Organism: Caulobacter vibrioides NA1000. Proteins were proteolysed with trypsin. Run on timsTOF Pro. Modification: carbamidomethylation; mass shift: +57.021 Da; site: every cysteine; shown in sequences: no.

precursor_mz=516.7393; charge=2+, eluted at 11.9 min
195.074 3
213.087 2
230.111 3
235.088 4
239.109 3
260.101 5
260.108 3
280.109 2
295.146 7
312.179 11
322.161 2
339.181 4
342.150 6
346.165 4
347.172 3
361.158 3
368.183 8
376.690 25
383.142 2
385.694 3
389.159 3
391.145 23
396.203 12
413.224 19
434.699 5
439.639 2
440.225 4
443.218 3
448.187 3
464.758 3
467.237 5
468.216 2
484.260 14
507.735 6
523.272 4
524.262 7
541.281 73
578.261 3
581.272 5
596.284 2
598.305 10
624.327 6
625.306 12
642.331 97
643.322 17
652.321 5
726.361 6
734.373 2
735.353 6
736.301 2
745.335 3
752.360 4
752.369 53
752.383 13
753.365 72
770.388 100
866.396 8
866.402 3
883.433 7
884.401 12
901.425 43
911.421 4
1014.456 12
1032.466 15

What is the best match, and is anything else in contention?
1. MMQTGATHR, high, 99%

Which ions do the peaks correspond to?
230.111 is internal QT, 295.146 is y2-NH3+, 312.179 is y2+, 376.690 is y7-H2O++, 385.694 is y7++, 391.145 is b3+, 396.203 is y3-NH3+, 413.224 is y3+, 467.237 is y4-NH3+, 484.260 is y4+, 507.735 is precursor-H2O++, 523.272 is y5-H2O+, 524.262 is y5-NH3+, 541.281 is y5+, 624.327 is y6-H2O+, 625.306 is y6-NH3+, 642.331 is y6+, 752.383 is y7-H2O+, 753.365 is y7-NH3+, 770.388 is y7+, 884.401 is y8-NH3+, 901.425 is y8+, 1032.466 is precursor+

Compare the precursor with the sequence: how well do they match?
The theoretical value, m/z 516.7393, yields a relative error of 0.0 ppm.

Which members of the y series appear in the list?
y2, y3, y4, y5, y6, y7 and y8.